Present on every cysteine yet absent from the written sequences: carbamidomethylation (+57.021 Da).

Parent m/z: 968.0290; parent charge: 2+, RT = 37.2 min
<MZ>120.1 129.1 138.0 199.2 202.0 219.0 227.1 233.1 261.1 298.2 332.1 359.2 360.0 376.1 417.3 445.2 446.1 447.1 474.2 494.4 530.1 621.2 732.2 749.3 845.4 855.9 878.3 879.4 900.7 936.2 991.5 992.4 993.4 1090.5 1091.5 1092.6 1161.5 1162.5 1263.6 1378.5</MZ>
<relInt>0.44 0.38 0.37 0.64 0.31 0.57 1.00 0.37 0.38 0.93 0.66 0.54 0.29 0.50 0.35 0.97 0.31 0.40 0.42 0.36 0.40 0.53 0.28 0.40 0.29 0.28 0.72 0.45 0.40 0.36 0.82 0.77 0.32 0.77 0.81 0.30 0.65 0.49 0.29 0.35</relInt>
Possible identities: {"LLAM(+15.99)LDTAVLEQFDLVK": "99%"}
Calculated mass: 1934.0435 Da; Explained intensity: 50%; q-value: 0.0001; Protein's organism: Drosophila melanogaster; Order taken from the database: L5-T7, L15-K17
Assigned peaks: b2+ 227.1, b4+ 445.2, b3+ 298.2, y8+ 991.5, y9+ 1090.5, y7+ 878.3, y10+ 1161.5, y3+ 359.2, y5+ 621.2, y10+ iso1 1162.5, y7+ iso1 879.4, F immonium 120.1, y4+ 474.2, y6+ 749.3, b4+ iso1 446.1, b8+ 845.4, y6-NH3+ 732.2

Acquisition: Organisms in this study: Drosophila melanogaster and Homo sapiens. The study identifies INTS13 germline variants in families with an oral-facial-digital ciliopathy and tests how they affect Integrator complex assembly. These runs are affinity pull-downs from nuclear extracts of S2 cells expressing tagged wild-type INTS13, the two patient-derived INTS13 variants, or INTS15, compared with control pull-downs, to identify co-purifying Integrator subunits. The sample was digested using trypsin. Acquired on Orbitrap Fusion. Fragment masses are of low resolution, good to about 0.5 m/z.